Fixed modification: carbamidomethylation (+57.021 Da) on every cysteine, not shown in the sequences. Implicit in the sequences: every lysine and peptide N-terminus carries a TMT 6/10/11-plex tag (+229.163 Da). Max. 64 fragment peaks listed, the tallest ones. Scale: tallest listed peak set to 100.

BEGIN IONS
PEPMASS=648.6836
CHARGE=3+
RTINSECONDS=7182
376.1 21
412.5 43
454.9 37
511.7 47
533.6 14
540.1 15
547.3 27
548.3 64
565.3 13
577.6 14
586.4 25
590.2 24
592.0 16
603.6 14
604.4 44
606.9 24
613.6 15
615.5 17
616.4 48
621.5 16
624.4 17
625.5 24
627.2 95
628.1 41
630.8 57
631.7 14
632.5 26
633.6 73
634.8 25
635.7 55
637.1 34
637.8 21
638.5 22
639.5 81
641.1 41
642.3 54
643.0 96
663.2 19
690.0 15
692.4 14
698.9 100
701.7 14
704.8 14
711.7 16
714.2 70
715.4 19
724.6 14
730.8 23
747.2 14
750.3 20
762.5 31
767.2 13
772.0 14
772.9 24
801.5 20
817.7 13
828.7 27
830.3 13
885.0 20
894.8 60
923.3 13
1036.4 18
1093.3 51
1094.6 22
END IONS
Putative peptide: IAATAGHGNCVDFLIR
Assignment confidence: 99%
PTMs: only the fixed ones
Chemical formula: C82[13C]4H139N24[15N]O24S
Error: +2.0 ppm
Bonds covered: 10 of 15
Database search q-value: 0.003
From protein: Ankyrin repeat and SOCS box protein 1 (Asb1, Q9WV74)
Protein's organism: Mus musculus
Precursor neutral mass: 1943.029 Da
Residues whose order the peaks leave open: A2-T4, A5-G6, F13-L14, I15-R16
Peak assignments:
* 548.3 = y4
* 663.2 = y5
* 762.5 = y6
* 1036.4 = y8
* 1093.3 = y9
* 547.3 = y9++
* 801.5 = y15++
* 586.4 = b4
* 714.2 = b6
* 454.9 = b8++
* 511.7 = b9++
* 592.0 = b10++
* 641.1 = b11++
* 698.9 = b12++
* 828.7 = b14++

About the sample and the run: Organisms in this study: Homo sapiens and Mus musculus. The protein sample was treated with trypsin for digestion. Fragmentation by CID. The fragment scans are low resolution (about ±0.5 m/z).